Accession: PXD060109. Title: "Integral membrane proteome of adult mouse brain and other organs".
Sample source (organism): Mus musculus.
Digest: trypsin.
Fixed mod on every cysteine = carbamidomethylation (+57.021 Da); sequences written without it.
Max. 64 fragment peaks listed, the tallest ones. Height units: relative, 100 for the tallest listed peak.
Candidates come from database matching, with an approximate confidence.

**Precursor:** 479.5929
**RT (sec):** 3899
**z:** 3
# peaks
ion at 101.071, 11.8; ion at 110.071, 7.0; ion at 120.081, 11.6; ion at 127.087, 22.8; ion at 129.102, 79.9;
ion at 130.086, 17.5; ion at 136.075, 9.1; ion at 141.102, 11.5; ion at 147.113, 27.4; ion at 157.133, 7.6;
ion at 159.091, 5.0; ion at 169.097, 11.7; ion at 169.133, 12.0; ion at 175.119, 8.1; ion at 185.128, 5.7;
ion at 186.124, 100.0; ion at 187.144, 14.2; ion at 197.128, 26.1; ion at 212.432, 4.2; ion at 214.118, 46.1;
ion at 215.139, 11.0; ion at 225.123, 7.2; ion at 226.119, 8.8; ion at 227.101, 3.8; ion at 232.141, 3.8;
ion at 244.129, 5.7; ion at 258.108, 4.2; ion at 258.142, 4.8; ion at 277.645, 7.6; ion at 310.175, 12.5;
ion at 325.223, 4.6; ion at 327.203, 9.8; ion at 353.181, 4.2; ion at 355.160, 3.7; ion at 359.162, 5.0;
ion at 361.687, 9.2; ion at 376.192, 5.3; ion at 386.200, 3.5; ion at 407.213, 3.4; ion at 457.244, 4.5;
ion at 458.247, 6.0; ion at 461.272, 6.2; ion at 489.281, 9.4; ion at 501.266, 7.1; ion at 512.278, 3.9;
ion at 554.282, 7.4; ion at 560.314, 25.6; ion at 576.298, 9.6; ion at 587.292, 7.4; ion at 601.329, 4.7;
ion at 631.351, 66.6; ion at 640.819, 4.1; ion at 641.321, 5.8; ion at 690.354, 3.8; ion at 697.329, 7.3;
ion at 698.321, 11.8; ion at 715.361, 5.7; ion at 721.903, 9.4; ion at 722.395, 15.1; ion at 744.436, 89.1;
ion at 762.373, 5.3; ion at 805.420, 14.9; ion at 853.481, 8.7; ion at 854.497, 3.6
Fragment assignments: 101.071 imm Q | 110.071 imm H | 120.081 imm F | 129.102 y1-H2O | 130.086 y1-NH3 | 147.113 y1 | 258.142 y2-NH3 | 277.645 b4(2+) | 353.181 b6-NH3(2+) | 361.687 b6(2+) | 386.200 y3-H2O | 407.213 b3 | 501.266 y4 | 554.282 b4
ID: (ac)-AHRFPALTPEQK, 90%
Chemical formula: C65H101N19O18 | Calculated mass: 1435.7572 Da | Mass error: -0.2 ppm | Share of listed intensity explained: 22% | From protein: Fructose-bisphosphate aldolase B (Aldob, Q91Y97) | Taxon: Mus musculus | Order not shown by the fragments: A1-R3, P5-A6, L7-T8, P9-Q11